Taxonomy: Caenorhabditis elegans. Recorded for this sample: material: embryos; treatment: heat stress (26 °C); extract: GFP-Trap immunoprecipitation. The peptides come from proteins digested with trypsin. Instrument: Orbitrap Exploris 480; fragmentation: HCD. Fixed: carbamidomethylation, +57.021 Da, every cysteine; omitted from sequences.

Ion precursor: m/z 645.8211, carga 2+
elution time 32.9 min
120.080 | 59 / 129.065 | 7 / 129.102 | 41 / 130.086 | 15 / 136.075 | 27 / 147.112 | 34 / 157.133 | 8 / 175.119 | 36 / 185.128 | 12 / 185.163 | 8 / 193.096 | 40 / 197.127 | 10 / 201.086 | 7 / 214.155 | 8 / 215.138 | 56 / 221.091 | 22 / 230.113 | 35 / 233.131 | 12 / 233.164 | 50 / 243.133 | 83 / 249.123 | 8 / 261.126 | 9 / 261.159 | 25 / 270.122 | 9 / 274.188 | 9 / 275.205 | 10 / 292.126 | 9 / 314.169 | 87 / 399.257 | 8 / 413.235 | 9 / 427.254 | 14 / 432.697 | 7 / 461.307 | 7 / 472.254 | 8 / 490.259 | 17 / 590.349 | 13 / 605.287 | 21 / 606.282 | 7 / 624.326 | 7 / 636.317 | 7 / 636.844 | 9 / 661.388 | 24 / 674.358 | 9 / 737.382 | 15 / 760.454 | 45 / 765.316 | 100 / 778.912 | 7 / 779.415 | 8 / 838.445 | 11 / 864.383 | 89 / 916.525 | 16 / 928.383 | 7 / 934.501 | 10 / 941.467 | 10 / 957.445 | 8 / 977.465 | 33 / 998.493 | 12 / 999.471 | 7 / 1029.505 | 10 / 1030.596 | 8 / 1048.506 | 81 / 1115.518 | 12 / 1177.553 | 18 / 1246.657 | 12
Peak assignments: internal AL-CO at 157.133, y_1 at 175.119, internal AL at 185.128, internal EA at 201.086, a_2 at 215.138, b_2 at 243.133, b_3 at 314.169, a_4 at 399.257, internal EALV at 413.235, b_4 at 427.254, y_7(2+) at 432.697, y_4-H2O at 472.254, y_4 at 490.259, y_5 at 605.287, y_6 at 765.316, y_7 at 864.383, y_8 at 977.465, y_9 at 1048.506, y_10 at 1177.553
Candidate: IEALVCDTVDR, 99%
PTMs: only the fixed ones; Formula: C53H91N15O20S; Error: -0.7 ppm; Backbone bonds with an ion: 8 of 10; Species: Caenorhabditis elegans; Observed mass: 1289.628 Da